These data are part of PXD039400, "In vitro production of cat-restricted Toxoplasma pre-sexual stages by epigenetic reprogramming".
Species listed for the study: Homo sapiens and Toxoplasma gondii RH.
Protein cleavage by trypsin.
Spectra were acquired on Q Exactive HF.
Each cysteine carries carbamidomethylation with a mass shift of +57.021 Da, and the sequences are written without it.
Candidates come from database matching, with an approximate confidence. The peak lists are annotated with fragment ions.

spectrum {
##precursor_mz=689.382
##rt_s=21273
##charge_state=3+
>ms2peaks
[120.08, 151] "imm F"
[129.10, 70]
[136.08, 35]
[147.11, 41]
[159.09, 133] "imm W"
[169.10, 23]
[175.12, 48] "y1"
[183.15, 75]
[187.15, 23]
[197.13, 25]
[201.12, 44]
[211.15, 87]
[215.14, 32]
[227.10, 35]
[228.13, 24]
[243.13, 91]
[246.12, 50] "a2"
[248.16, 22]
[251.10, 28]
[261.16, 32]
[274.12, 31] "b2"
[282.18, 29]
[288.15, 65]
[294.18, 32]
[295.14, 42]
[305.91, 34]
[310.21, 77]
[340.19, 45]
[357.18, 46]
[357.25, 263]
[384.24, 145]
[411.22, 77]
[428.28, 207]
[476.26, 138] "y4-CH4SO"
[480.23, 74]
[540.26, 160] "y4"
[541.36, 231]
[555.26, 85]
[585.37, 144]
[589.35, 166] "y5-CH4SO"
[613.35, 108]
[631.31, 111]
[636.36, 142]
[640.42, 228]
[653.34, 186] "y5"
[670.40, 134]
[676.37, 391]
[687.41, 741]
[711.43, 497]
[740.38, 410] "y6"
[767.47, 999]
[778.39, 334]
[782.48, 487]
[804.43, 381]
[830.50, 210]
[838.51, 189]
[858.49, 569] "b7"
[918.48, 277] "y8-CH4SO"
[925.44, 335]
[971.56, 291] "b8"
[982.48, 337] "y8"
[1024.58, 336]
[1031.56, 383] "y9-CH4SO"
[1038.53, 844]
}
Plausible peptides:
- SWKPLVFILNQSLAM[Oxidation]FR, probability 99%
Mods: oxidation on M15 | Molecular formula: C98H152N24O23S | Calculated monoisotopic mass: 2065.1183 Da | Explained intensity: 28% | Observed mass: 2065.124 Da | Residues the ladder does not order: S1-W2, K3-F7, N10-Q11, A14-F16